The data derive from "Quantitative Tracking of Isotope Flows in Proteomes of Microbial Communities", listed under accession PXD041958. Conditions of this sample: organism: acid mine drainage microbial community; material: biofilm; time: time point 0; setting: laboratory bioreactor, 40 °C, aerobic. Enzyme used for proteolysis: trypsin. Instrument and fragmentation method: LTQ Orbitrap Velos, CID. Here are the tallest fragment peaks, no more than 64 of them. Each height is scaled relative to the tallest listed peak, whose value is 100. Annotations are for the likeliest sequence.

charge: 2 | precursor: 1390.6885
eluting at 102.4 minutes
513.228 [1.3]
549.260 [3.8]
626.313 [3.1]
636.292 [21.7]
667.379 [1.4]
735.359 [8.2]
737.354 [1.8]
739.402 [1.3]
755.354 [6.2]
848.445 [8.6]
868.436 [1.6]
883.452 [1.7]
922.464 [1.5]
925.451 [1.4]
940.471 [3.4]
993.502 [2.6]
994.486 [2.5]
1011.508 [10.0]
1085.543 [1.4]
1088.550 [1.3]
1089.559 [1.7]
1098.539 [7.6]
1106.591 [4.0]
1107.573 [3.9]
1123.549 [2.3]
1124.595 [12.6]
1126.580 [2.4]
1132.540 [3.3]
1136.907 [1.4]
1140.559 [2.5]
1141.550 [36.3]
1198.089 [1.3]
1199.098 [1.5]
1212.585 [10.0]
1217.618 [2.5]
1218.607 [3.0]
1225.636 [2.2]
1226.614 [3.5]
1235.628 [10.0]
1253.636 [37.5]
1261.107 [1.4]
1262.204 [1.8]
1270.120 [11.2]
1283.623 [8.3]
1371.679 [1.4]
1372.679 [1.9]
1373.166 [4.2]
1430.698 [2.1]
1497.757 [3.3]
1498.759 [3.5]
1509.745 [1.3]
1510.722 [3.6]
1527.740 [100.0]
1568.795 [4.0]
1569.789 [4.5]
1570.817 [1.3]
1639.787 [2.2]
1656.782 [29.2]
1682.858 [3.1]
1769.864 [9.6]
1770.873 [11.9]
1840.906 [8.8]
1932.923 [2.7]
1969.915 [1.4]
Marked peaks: 549.260 [y4], 636.292 [y5 +S], 735.359 [y6 +V], 848.445 [y7 +L], 1098.539 [y9 +SY], 1212.585 [y10 +N], 1283.623 [y11 +A], 1430.698 [y12 +F], 1527.740 [y13 +P], 1656.782 [y14 +E], 1840.906 [y16 +AL], 1141.550 [y21++], 1198.089 [y22++ +L], 1226.614 [y23++ +G], 1270.120 [y24++ +S], 667.379 [b7], 940.471 [b10 +SGE], 1011.508 [b11 +A], 1124.595 [b12 +L], 1253.636 [b13 +E], 1497.757 [b15 +PF], 1568.795 [b16 +A], 1769.864 [b18 +NS], 1932.923 [b19 +Y], 1509.745 [y13-H2O], 1510.722 [y13-NH3], 1132.540 [y21-H2O++], 1261.107 [y24-H2O++], 922.464 [b10-H2O], 993.502 [b11-H2O], 994.486 [b11-NH3], 1106.591 [b12-H2O], 1107.573 [b12-NH3], 1235.628 [b13-H2O], 1225.636 [a13], 513.228 [int. PASGEA], 1498.759 [b15 isotope], 1569.789 [b16 isotope], 1770.873 [b18 isotope]
Shortlist:
1) IQSGLPASGEALEPFANSYLVSGWMR [0.99]
Modifications: none | Calculated mass: 2779.3640 Da | Matched intensity: 88% | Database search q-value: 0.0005 | Observed mass: 2779.362 Da